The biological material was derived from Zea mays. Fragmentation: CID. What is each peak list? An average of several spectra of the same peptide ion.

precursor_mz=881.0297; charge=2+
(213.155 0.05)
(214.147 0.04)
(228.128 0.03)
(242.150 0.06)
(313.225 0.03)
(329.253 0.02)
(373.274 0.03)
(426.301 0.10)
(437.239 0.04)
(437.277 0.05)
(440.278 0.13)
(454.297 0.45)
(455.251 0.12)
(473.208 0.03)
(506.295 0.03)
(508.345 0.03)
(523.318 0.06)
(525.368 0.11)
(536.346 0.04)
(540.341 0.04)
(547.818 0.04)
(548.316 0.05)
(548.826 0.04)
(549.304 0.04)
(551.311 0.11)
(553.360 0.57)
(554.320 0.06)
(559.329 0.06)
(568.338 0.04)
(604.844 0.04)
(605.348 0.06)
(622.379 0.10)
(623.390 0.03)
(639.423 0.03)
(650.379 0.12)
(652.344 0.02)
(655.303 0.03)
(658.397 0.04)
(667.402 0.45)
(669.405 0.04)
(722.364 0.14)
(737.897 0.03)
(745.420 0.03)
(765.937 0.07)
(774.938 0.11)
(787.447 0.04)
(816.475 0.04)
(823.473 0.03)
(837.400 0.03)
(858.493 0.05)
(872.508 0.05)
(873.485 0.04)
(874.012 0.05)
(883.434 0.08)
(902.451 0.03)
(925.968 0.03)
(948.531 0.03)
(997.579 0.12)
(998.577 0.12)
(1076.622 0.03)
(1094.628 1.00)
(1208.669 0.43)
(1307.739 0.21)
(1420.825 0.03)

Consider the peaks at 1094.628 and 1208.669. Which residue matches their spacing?
Observed 114.041, residue mass 114.043, matched to asparagine (N).

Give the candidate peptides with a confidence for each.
{"LVQIVNPPIEVADLIK": "99%"}

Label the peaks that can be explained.
373.274  y_3
559.329  y_5
658.397  y_6
787.447  y_7
997.579  y_9
1094.628  y_10
547.818  y_10++
1208.669  y_11
604.844  y_11++
1307.739  y_12
1420.825  y_13
774.938  y_14++
213.155  b_2
454.297  b_4
553.360  b_5
667.402  b_6
1076.622  y_10-H2O
765.937  y_14-H2O++
437.277  b_4-NH3
536.346  b_5-NH3
650.379  b_6-NH3
313.225  a_3
426.301  a_4
525.368  a_5
872.508  parent-NH3++
214.147  internal QI-CO
228.128  internal VQ
242.150  internal QI
437.239  internal PPIE
440.278  internal VQIV
455.251  internal QIVN
998.577  y_9 iso1

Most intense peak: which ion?
The ion observed at m/z 1094.628 is y_10. It represents the last 10 residues (PPIEVADLIK), charge 1+.

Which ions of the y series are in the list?
y3, y5, y6, y7, y9, y10, y11, y12, y13 and y14.

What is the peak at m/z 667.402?
The identity of the m/z 667.402 peak is b_6: the first 6 residues (LVQIVN), charge 1+.